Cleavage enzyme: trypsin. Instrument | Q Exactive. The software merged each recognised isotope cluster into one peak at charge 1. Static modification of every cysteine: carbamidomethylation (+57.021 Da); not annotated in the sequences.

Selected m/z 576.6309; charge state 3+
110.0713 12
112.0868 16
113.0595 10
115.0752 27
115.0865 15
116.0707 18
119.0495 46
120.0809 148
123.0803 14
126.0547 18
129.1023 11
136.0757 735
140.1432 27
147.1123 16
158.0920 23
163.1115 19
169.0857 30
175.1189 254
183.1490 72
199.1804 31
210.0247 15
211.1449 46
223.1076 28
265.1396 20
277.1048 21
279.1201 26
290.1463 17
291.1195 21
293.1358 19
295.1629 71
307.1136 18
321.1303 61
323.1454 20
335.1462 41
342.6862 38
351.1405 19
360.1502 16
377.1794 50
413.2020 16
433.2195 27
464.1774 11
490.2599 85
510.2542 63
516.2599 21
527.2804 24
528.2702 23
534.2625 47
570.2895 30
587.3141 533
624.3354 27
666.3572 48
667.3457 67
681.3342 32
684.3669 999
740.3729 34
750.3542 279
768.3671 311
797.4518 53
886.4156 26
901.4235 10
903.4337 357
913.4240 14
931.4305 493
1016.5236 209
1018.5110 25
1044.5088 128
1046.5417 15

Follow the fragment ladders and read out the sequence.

Neutral mass 1726.871 Da (precursor m/z 576.6309, 3+).

y series (read from the C-terminus; start 19.018, water plus a proton):
y1 175.1189: +156.1011 = R
y2 290.1463: +115.0274 = D
y3 377.1794: +87.0331 = S
y4 490.2599: +113.0805 = L/I
y5 587.3141: +97.0542 = P
y6 684.3669: +97.0528 = P
y7 797.4518: +113.0849 = L/I
Intact peptide (MH+) less the final y ion: 930.43 = a stretch of undetermined residues

Reading from the N-terminal end, the b series starts at a proton (1.007):
b(n) 433.2195: +432.2122 = a stretch of undetermined residues
b(n) 534.2625: +101.0430 = T
b(n) 681.3342: +147.0717 = F
b(n) 768.3671: +87.0329 = S
b(n) 931.4305: +163.0634 = Y
b(n) 1044.5088: +113.0783 = L/I

These steps get as far as (432.2122 Da)TFSYLPPLSDR, leaving the gaps open. I and L are not distinguished.

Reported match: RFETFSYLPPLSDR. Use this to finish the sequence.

The gap of 432.2122 is RFE, calculated 432.212.
Total: 1726.868 Da calculated, 1726.871 Da from the precursor.

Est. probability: 99%
Ion assignments: 175.12 -> y1 +R; 290.15 -> y2 +D; 377.18 -> y3 +S; 490.26 -> y4 +L; 587.31 -> y5 +P; 684.37 -> y6 +P; 342.69 -> y6²⁺; 797.45 -> y7 +L; 433.22 -> b3 +RFE; 534.26 -> b4 +T; 681.33 -> b5 +F; 768.37 -> b6 +S; 931.43 -> b7 +Y; 1044.51 -> b8 +L; 158.09 -> y1-NH3; 360.15 -> y3-NH3; 570.29 -> y5-NH3; 666.36 -> y6-H2O; 667.35 -> y6-NH3; 516.26 -> b4-H2O; 750.35 -> b6-H2O; 913.42 -> b7-H2O; 740.37 -> a6; 903.43 -> a7; 1016.52 -> a8; 183.15 -> LP-CO internal; 211.14 -> LP internal; 413.20 -> PLSD internal; 510.25 -> PPLSD internal; 112.09 -> immonium R-NH3; 120.08 -> immonium F; 136.08 -> immonium Y